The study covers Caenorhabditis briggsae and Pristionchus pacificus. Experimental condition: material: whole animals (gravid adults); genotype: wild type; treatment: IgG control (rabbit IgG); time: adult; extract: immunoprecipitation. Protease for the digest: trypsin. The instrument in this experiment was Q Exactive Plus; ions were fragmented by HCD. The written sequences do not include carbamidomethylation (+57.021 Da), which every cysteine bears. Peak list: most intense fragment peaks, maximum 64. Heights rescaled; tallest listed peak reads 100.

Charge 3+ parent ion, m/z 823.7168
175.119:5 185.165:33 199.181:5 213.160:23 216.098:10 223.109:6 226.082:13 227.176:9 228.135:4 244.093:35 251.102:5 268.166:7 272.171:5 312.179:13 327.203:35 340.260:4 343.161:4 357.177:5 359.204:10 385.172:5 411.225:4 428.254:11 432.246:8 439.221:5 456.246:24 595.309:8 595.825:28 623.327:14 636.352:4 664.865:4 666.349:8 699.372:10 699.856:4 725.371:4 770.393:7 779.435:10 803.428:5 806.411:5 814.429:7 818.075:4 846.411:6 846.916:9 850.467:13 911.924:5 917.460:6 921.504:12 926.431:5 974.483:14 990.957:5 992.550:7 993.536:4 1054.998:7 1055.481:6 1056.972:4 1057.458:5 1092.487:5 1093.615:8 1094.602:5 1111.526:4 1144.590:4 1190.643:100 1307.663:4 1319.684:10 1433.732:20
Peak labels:
175.12 → y1
312.18 → y2
623.33 → y5
770.39 → y6
917.46 → y7
974.48 → y8
846.41 → y15(2+)
926.43 → y16(2+)
1056.97 → y18(2+)
1092.49 → y19(2+)
268.17 → b3-H2O
846.92 → y15(2+) iso1
Interpretation: ATIANM[+15.9949]CPEYGATVGFFPVDHR - fairly confident, 90%
Modifications: oxidation on M6 | Theoretical neutral mass: 2468.1253 Da | Matched intensity: 14% | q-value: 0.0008 | Protein match: Cytoplasmic aconitate hydratase (WBGene00108253, A0A2A6D1A6) | Protein's organism: Pristionchus pacificus | Neutral mass: 2468.129 Da | Residues whose order the peaks leave open: A1-I3, N5-M6, P8-V14, P18-D20
Likely also present: VINEPTAAALAYGLDK, 2+, precursor 823.45. Ions: b2 213.16, b3 327.20, y4 432.25, b4 456.25, y5 595.31, y6 666.35, y7 779.44, y8 850.47, y9 921.50, y12 1190.64, y13 1319.68, y14 1433.73